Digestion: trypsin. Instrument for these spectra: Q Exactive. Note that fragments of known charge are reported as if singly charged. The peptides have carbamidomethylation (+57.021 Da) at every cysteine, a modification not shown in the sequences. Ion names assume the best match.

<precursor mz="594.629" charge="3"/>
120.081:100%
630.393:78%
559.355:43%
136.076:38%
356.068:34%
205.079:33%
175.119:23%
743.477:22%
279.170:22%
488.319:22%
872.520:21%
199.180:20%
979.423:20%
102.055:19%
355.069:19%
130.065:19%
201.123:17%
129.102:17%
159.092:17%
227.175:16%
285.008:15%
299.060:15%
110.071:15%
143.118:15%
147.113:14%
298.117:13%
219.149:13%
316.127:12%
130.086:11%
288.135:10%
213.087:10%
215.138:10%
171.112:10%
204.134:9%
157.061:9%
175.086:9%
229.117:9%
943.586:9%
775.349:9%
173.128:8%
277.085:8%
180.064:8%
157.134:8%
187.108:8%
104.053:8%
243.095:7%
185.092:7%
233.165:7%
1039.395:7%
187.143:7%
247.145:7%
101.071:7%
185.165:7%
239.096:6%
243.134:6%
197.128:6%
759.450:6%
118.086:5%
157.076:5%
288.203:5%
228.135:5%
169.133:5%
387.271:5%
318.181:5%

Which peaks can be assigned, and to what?
102.055: a1, 104.053: imm M, 159.092: imm W, 175.119: y1, 213.087: b2-H2O, 288.203: y2, 387.271: y3, 488.319: y4, 559.355: y5, 630.393: y6, 743.477: y7, 872.520: y8, 1039.395: b9

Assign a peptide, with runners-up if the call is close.
ETTGTSWM[+15.9949]ELAATVIR
Match probability: 0.99

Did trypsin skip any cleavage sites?
No missed cleavages.

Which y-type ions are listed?
y1, y2, y3, y4, y5, y6, y7 and y8.

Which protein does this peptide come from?
Titin isoform X1 (ttn.2, A0AC58GHF7), residues 19899 to 19914.

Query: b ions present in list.
b9.